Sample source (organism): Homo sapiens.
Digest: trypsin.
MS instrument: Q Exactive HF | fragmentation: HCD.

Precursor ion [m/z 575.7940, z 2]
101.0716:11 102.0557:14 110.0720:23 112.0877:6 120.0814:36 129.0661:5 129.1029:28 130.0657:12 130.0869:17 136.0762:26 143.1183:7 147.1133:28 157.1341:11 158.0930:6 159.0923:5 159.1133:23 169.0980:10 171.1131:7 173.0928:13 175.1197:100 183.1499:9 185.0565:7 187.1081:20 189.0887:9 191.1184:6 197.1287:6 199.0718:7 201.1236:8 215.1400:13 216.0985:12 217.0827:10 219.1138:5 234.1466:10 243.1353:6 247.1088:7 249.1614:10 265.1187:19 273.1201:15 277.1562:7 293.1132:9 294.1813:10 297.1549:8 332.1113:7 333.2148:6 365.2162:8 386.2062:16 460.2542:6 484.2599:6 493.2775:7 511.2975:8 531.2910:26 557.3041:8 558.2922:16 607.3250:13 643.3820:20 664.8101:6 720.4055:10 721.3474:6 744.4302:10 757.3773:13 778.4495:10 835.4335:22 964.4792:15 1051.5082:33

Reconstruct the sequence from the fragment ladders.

The neutral mass of the precursor (m/z 575.7940, 2+) is 1149.573 Da.

We read the y series from the C-terminus, starting from water plus a proton (19.018):
y1 147.1133: +128.0955 = K
y2 294.1813: +147.0680 = F
y3 365.2162: +71.0349 = A
y4 493.2775: +128.0613 = Q
y5 607.3250: +114.0475 = N
y6 720.4055: +113.0805 = L/I
y7 835.4335: +115.0280 = D
y8 964.4792: +129.0457 = E
y9 1051.5082: +87.0290 = S
MH+ exceeds the last y ion by 99.07, corresponding to V

The assignment is VSEDLNQAFK, and calculation gives its mass as 1149.567 Da. The ladders do not distinguish L from I.

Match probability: 0.99
Matched peaks: 101.0716 = Imm-Q; 102.0557 = Imm-E; 120.0814 = Imm-F; 129.1029 = y1-H2O; 130.0869 = y1-NH3; 147.1133 = y1; 159.1133 = a2; 169.0980 = b2-H2O; 187.1081 = b2; 277.1562 = y2-NH3; 294.1813 = y2; 332.1113 = SED internal; 365.2162 = y3; 493.2775 = y4; 607.3250 = y5; 720.4055 = y6; 835.4335 = y7; 964.4792 = y8; 1051.5082 = y9